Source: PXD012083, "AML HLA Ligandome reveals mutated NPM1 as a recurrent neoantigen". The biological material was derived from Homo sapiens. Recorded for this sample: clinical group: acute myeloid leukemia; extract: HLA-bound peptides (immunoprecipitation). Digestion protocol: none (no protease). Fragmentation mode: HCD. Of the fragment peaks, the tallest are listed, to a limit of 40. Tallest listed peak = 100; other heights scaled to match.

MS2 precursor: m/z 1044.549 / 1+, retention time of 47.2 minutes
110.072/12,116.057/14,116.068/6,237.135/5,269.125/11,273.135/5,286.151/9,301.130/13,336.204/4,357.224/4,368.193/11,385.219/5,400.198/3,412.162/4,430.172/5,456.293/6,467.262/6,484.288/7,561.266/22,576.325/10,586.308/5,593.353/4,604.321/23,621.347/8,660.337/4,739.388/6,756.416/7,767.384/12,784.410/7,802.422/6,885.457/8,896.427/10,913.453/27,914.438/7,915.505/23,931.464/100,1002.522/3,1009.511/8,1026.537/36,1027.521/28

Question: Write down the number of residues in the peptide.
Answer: A total of 8 residues.

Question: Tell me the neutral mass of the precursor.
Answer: Computed: 1043.542 Da. Method: (m/z − 1.00728) × 1.

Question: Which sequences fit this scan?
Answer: ERVVHYEI
Estimated confidence: 99%

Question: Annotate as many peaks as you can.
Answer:
110.072 immonium H
237.135 internal-VH
273.135 internal-HY-CO
286.151 b2+
301.130 internal-HY
336.204 internal-VVH
357.224 a3+
385.219 b3+
400.198 internal-VHY
412.162 internal-HYE-H2O
430.172 internal-HYE
456.293 a4+
467.262 b4-NH3+
484.288 b4+
561.266 y4+
593.353 a5+
604.321 b5-NH3+
621.347 b5+
660.337 y5+
756.416 a6+
767.384 b6-NH3+
784.410 b6+
885.457 a7+
896.427 b7-NH3+
913.453 b7+
915.505 y7+
1026.537 parent-H2O+
1027.521 parent-NH3+

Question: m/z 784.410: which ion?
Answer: Ion b6+ is the peak at m/z 784.410: the first 6 residues (ERVVHY), charge 1+.

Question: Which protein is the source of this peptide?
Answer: NADH dehydrogenase [ubiquinone] 1 beta subcomplex subunit 8, mitochondrial (NDUFB8, O95169), residues 179 to 186.

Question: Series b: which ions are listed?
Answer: b2, b3, b4, b5, b6 and b7.

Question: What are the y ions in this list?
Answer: y4, y5 and y7.